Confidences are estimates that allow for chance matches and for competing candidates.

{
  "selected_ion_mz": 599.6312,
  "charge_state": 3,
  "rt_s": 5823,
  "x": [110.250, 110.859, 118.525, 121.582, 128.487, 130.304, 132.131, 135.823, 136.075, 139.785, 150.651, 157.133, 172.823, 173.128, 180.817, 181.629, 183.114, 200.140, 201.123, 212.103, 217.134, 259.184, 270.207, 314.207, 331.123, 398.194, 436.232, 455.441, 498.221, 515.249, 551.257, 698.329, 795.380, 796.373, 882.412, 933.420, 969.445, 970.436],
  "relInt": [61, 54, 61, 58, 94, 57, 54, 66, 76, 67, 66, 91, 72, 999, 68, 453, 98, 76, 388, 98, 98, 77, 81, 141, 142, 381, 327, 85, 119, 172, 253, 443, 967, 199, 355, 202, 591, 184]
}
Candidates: {"SIIASENLSSPFDFNR": 0.99}
Theoretical neutral mass: 1795.8741 Da
Intensity explained: 65%
Bond coverage: 8 of 15
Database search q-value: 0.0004
Neutral mass: 1795.872 Da
Order not shown by the fragments: S1-I2, A4-L8, F14-R16
Fragment ions: {"a2": 173.128, "b2-H2O": 183.114, "b2": 201.123, "b3": 314.207, "internal SEN": 331.123, "y6++": 398.194, "y3": 436.232, "y4": 551.257, "y5": 698.329, "y6": 795.380, "y7": 882.412, "y8": 969.445}

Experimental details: In terms of species, the sample is from Arabidopsis thaliana. Experimental condition: genotype: DCS3 overexpression (HA tag); treatment: immunoprecipitation bait DCS3 (HA tag). Digestion enzyme: trypsin. Note that the data were acquired on Orbitrap Fusion with HCD fragmentation.